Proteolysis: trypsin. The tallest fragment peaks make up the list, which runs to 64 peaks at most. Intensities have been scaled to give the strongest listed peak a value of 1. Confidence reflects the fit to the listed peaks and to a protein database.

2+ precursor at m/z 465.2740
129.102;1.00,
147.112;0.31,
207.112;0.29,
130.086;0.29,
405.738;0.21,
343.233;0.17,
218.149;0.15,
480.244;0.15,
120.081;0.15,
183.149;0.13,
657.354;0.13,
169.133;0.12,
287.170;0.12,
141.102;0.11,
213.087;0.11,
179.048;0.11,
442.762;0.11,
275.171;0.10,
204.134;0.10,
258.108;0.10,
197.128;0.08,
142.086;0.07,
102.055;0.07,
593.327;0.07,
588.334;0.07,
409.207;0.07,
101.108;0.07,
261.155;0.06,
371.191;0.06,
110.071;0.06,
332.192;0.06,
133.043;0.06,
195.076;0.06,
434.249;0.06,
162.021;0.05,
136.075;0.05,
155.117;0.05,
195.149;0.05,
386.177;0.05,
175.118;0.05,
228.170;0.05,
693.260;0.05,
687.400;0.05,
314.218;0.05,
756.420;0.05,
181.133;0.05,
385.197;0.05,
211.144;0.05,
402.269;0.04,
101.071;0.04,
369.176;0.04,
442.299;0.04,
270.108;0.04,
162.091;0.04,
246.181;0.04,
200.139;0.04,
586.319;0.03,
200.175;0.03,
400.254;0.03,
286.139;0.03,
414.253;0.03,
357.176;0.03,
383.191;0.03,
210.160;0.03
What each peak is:
* 147.112 = y1 +K
* 218.149 = y2 +A
* 402.269 = y4 +AL
* 588.334 = y5 +E[Carbamidomethyl]
* 200.139 = b2 +KA
* 129.102 = y1-18
* 130.086 = y1-17
* 101.108 = a1
Ranking:
  KAAAE[Carbamidomethyl]ALAK, 75%
  AKAALDAAAK, 10%
Measured neutral mass: 928.533 Da